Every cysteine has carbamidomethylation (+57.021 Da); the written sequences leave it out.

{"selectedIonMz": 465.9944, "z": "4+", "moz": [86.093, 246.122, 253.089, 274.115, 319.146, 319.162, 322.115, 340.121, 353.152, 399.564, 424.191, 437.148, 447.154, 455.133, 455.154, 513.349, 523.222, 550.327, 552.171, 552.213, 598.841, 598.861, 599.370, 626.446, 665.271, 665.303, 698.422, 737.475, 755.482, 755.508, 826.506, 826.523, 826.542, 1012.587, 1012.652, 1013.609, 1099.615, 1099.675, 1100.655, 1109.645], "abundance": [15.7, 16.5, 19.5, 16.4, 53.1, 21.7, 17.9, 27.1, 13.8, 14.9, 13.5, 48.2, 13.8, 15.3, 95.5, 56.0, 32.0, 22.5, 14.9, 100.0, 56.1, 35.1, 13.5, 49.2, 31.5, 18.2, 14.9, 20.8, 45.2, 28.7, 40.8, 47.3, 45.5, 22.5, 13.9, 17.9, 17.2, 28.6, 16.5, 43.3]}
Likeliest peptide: DSHDPLPSWAELLRPK, 99%
Molecular formula: C84H129N23O25
Calculated monoisotopic mass: 1859.9530 Da
Matched intensity: 52%
Bond coverage: 10 of 15
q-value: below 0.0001
Protein match: Pre-B-cell leukemia transcription factor-interacting protein 1 (PBXIP1, Q96AQ6)
Organism: Homo sapiens
Measured neutral mass: 1859.948 Da
Interpreted peaks:
m/z 322.115: b3-H2O
m/z 340.121: b3
m/z 399.564: y10 3+
m/z 437.148: b4-H2O
m/z 455.154: b4
m/z 513.349: y4
m/z 550.327: y9 2+
m/z 552.213: b5
m/z 598.841: y10 2+
m/z 626.446: y5
m/z 737.475: y6-H2O
m/z 755.482: y6
m/z 826.523: y7
m/z 1012.587: y8
m/z 1099.615: y9

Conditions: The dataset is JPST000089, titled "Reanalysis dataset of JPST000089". Organism(s): Homo sapiens. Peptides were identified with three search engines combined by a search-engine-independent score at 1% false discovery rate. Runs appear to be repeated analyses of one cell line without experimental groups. Fibroblast protein digest analysed without prefractionation on a 2 m monolithic silica C18 capillary column, TripleTOF 5600; searched with ProteinPilot, X!Tandem and Comet against UniProt/Swiss-Prot human, 1% FDR by target-decoy. Sample details: strain: TIG-120; material: dermal fibroblast cells. For digestion, trypsin was used. Spectra from TripleTOF 5600.